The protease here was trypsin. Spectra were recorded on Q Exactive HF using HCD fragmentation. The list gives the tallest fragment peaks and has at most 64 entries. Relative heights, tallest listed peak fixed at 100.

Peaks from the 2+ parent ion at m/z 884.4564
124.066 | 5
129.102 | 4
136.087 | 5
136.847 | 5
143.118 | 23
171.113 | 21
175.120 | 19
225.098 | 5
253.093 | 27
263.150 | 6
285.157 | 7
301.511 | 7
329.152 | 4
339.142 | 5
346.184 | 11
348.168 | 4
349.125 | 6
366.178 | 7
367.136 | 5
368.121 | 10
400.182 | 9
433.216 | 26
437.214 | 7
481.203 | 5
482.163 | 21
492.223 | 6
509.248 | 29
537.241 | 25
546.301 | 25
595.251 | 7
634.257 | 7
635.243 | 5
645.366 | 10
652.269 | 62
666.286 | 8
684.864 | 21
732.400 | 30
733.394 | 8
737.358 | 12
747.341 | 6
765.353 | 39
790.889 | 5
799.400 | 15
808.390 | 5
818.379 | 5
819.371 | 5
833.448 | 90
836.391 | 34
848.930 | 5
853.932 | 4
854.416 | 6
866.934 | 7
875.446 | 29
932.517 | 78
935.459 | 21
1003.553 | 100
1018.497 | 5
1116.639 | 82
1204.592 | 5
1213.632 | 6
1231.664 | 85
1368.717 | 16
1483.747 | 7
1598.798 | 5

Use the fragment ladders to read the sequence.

Neutral precursor mass: 1766.898 Da, from m/z 884.4564 at charge 2+.

The y series is read from the C-terminus and starts from water plus a proton (19.018):
y1 175.120: +156.102 = R
y3 346.184: +171.064 = a gap that may be G + N (this step gives no order)
y4 433.216: +87.032 = S
y5 546.301: +113.085 = L/I
y6 645.366: +99.065 = V
y7 732.400: +87.034 = S
y8 833.448: +101.048 = T
y9 932.517: +99.069 = V
y10 1003.553: +71.036 = A
y11 1116.639: +113.086 = L/I
y12 1231.664: +115.025 = D
y13 1368.717: +137.053 = H
y14 1483.747: +115.030 = D
Beyond the last y ion, up to the whole peptide (MH+): 284.16 = a gap that may be Q + R (this step gives no order)

b series | from N-terminus | start H+ (1.007):
b2 171.113: +170.106 = a gap that may be A + V, or G + L/I (this step gives no order)
b3 285.157: +114.044 = N
b4 400.182: +115.025 = D
b5 537.241: +137.059 = H
b6 652.269: +115.028 = D
b7 765.353: +113.084 = L/I
b8 836.391: +71.038 = A
b9 935.459: +99.068 = V

These steps get as far as [170.106]NDHDLAVTSVLS[171.064]R, leaving the gaps open. I and L are not distinguished.

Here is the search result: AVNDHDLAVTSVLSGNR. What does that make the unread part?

- AV: calculated 170.106, observed 170.106
- GN: calculated 171.064, observed 171.064
Total: 1766.891 Da calculated, 1766.898 Da from the precursor.

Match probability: 0.99
Peak identities: 175.120 -> y1 +R, 346.184 -> y3 +GN, 433.216 -> y4 +S, 546.301 -> y5 +L, 645.366 -> y6 +V, 732.400 -> y7 +S, 833.448 -> y8 +T, 932.517 -> y9 +V, 1003.553 -> y10 +A, 1116.639 -> y11 +L, 1231.664 -> y12 +D, 1368.717 -> y13 +H, 684.864 -> y13++, 1483.747 -> y14 +D, 799.400 -> y15++ +N, 848.930 -> y16++ +V, 171.113 -> b2 +AV, 285.157 -> b3 +N, 400.182 -> b4 +D, 537.241 -> b5 +H, 652.269 -> b6 +D, 765.353 -> b7 +L, 836.391 -> b8 +A, 935.459 -> b9 +V, 790.889 -> y15-NH3++, 634.257 -> b6-H2O, 635.243 -> b6-NH3, 747.341 -> b7-H2O, 818.379 -> b8-H2O, 819.371 -> b8-NH3, 1018.497 -> b10-H2O, 1204.592 -> b12-H2O, 143.118 -> a2, 509.248 -> a5, 737.358 -> a7, 808.390 -> a8, 875.446 -> precursor-H2O++, 225.098 -> DH-CO internal, 253.093 -> DH internal, 366.178 -> HDL internal, 367.136 -> NDH internal, 368.121 -> DHD internal, 437.214 -> HDLA internal, 481.203 -> DHDL internal, 482.163 -> NDHD internal